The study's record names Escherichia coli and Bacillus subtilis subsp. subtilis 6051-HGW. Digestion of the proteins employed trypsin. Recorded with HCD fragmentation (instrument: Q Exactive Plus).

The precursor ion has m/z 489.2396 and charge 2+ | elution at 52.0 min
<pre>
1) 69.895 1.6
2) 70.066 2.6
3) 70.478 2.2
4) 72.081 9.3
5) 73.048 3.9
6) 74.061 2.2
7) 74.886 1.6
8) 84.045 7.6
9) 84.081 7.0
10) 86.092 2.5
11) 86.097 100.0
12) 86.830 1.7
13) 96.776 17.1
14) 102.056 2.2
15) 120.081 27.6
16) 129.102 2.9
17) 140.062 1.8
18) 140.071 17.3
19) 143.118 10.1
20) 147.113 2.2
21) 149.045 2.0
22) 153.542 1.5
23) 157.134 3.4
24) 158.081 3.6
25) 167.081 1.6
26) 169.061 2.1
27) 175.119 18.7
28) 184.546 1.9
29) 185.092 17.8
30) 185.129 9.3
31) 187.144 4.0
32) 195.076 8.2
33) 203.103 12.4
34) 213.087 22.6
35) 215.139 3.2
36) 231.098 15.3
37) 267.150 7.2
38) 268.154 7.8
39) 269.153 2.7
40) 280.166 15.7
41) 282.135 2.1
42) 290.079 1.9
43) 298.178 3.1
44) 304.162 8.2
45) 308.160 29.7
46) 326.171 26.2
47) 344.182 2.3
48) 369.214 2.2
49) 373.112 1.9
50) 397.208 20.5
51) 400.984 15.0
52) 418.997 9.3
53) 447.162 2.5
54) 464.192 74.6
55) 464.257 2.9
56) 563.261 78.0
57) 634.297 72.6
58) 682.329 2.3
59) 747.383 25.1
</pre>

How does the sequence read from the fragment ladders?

The precursor ion at m/z 489.2396 carries charge 2+, so its neutral mass is 976.465 Da.

We read the y series from the C-terminus, starting from water plus a proton (19.018):
y1 175.119: +156.101 = R
y2 304.162: +129.043 = E
y3 464.192: +160.030 = C(+57.02)
y4 563.261: +99.069 = V
y5 634.297: +71.036 = A
y6 747.383: +113.086 = L/I
The whole peptide (MH+) lies 230.09 above the last y ion, matching a gap consistent with E + T, or M + V

Starting from a proton (1.007), the b series reads from the N-terminus:
b2 231.098: +230.091 = a gap consistent with E + T, or M + V
b3 344.182: +113.084 = L/I

Putting the steps together: (230.091 Da)LAVC(+57.02)ER. This is not a full sequence. Leu and Ile weigh the same, so both are written L.

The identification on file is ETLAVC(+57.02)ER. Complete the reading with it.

230.091 Da is ET, whose residues add up to 230.090.
Total: 976.465 Da calculated, 976.465 Da from the precursor.

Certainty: 99%
Fragment matches: imm(V) = 72.081 | imm(T) = 74.061 | imm(E-18) = 84.045 | imm(L/I) = 86.097 | a1 = 102.056 | int LA-28 = 157.134 | y1 = 175.119 | int LA = 185.129 | int TL-28 = 187.144 | a2 = 203.103 | b2-18 = 213.087 | int TL = 215.139 | b2 = 231.098 | y4^2 = 282.135 | int C(+57.02)E = 290.079 | y2 = 304.162 | b3-18 = 326.171 | b3 = 344.182 | b4-18 = 397.208 | y3-17 = 447.162 | y3 = 464.192 | y4 = 563.261 | y5 = 634.297 | y6 = 747.383